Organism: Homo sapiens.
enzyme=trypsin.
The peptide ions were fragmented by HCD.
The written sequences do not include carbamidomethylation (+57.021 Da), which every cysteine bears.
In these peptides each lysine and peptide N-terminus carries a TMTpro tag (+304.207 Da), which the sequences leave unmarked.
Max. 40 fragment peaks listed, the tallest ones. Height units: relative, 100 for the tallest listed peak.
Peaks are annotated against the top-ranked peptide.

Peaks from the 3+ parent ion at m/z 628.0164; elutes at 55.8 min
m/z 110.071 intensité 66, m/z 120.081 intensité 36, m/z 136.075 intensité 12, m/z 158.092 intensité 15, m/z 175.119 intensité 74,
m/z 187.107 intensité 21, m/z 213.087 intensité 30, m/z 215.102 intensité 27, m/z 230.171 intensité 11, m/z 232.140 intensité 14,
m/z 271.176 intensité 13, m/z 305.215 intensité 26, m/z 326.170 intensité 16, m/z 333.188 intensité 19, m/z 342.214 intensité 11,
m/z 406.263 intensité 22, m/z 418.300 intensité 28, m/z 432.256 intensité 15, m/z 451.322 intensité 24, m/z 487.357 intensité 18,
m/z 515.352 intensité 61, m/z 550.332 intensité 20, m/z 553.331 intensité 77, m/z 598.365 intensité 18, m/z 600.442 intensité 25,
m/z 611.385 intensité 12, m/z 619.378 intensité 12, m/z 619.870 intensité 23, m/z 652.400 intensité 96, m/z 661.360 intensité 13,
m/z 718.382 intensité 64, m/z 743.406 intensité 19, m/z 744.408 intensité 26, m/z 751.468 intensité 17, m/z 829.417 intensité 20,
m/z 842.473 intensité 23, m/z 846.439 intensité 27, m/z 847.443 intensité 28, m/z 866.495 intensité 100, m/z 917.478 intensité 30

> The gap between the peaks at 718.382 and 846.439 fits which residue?
The difference is 128.057, which corresponds to glutamine (Q), residue mass 128.059.

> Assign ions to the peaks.
y1 +R (175.12), y2 +G (232.14), y3 +T (333.19), y4 +V (432.26), y6 +TQ (661.36), y7 +G (718.38), y8 +Q (846.44), y9 +A (917.48), b1 +T (406.26), b2 +F (553.33), b3 +V (652.40), b4 +V (751.47), b5 +D (866.50), y1-NH3 (158.09), y8-NH3 (829.42), VD-CO internal (187.11), VD internal (215.10), F immonium (120.08), tag ion (305.22), y8 13C (847.44)

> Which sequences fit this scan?
TFVVDVAQGTQVTGR
How sure: 99%

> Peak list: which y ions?
y1, y2, y3, y4, y6, y7, y8 and y9.

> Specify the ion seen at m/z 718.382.
What appears at m/z 718.382 is y7, namely the last 7 residues (GTQVTGR), charge 1+.